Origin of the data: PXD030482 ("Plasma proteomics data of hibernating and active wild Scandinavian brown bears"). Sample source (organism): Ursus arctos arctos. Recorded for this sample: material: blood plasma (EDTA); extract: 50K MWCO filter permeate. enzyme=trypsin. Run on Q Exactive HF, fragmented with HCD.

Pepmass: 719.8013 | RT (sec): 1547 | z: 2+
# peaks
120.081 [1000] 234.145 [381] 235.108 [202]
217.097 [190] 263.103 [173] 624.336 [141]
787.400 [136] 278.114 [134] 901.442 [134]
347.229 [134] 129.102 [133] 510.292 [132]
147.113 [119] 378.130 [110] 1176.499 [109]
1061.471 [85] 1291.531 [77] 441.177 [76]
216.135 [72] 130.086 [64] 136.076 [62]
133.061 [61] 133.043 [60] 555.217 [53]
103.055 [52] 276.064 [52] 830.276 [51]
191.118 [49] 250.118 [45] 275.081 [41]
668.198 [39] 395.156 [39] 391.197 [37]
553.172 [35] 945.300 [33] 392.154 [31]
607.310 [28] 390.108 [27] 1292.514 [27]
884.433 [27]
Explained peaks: 147.113 = y1 +K | 234.145 = y2 +S | 347.229 = y3 +I | 510.292 = y4 +Y | 624.336 = y5 +N | 787.400 = y6 +Y | 901.442 = y7 +N | 1061.471 = y8 +C(cam) | 1176.499 = y9 +D | 1291.531 = y10 +D | 263.103 = b2 +FD | 378.130 = b3 +D | 129.102 = y1-18 | 130.086 = y1-17 | 216.135 = y2-18 | 607.310 = y5-17 | 235.108 = a2 | 250.118 = internal-NY-28 | 275.081 = internal-C(cam)N | 276.064 = internal-DC(cam) | 278.114 = internal-NY | 390.108 = internal-DC(cam)N | 391.197 = internal-NYI | 392.154 = internal-NYN | 441.177 = internal-YNY | 553.172 = internal-DC(cam)NY | 555.217 = internal-NYNY | 120.081 = imm F | 133.043 = imm C(cam) | 136.076 = imm Y
Call: FDDC(cam)NYNYISK
Confidence: confident
Modified residues: carbamidomethylation on C4 | Elemental formula: C63H87N15O22S | Calculated monoisotopic mass: 1437.5871 Da | Bonds covered: 10 of 10 | Observed mass: 1437.588 Da